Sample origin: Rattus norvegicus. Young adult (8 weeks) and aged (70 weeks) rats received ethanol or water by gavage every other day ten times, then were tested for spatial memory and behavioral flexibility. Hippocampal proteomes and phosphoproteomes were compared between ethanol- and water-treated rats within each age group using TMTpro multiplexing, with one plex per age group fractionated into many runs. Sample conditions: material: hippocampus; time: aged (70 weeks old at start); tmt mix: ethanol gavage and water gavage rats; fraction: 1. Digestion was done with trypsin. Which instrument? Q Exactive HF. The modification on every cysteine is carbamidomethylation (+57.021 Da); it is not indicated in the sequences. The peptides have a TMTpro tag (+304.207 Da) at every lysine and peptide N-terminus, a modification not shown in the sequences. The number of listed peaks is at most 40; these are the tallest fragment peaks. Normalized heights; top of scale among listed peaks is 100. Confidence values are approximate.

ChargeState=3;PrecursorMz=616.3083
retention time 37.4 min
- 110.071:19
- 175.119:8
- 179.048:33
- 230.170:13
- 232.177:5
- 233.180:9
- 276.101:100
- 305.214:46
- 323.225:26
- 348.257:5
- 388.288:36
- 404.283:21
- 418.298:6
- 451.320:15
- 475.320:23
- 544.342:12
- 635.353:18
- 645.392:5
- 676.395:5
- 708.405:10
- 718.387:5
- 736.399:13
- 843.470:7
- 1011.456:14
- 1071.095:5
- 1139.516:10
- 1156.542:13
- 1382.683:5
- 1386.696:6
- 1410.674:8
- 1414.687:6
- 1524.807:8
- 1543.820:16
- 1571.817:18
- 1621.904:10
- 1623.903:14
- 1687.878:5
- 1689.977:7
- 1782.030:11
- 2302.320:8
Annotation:
276.101,y2
305.214,intact tag
179.048,y1
475.320,b2
404.283,b1
635.353,b3
1571.817,b8
1543.820,a8
1011.456,b6
736.399,b4
708.405,y3
1139.516,b7
718.387,b4-H2O
676.395,internal DQK
Peptide matches: {"VACTCDQKPC": 0.99}
Chemical formula: C63[13C]14H129N17[15N]4O24S3; Mass error: -0.1 ppm; Share of listed intensity explained: 55%; Bonds covered: 8 of 9; Species: Rattus norvegicus; Measured neutral mass: 1845.903 Da; Residues whose order the peaks leave open: C5-D6